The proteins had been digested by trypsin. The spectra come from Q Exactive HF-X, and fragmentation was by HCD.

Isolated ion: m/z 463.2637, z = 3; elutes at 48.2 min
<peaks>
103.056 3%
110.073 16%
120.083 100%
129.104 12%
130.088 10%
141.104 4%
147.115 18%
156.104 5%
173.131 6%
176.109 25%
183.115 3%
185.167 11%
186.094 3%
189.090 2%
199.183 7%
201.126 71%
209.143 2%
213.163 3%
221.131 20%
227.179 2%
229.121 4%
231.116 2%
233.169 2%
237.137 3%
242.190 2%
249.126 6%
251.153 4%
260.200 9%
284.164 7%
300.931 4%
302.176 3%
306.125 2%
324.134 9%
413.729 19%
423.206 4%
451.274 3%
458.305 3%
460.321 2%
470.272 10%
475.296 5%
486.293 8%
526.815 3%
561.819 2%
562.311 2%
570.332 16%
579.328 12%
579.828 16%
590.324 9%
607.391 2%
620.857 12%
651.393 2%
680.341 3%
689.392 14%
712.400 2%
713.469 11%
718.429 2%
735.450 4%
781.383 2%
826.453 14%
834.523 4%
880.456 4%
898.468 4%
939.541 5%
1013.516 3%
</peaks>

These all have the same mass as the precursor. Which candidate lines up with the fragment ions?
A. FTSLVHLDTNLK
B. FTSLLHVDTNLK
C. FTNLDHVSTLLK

The answer is B, FTSLLHVDTNLK. How many b and y ions does each candidate match? 10 for A, 13 for B and 5 for C.

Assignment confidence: 0.99
Peaks accounted for: 147.115 -> y1, 260.200 -> y2, 475.296 -> y4, 590.324 -> y5, 689.392 -> y6, 826.453 -> y7, 413.729 -> y7^2, 939.541 -> y8, 470.272 -> y8^2, 526.815 -> y9^2, 570.332 -> y10^2, 620.857 -> y11^2, 249.126 -> b2, 129.104 -> y1-18, 130.088 -> y1-17, 242.190 -> y2-18, 561.819 -> y10-17^2, 231.116 -> b2-18, 221.131 -> a2, 173.131 -> internal SL-28, 183.115 -> internal SL-18, 189.090 -> internal TS, 199.183 -> internal LL-28, 201.126 -> internal SL, 209.143 -> internal HV-28, 227.179 -> internal LL, 237.137 -> internal HV, 251.153 -> internal LH, 284.164 -> internal TSL-18, 302.176 -> internal TSL, 451.274 -> internal SLLH, 110.073 -> immonium H, 120.083 -> immonium F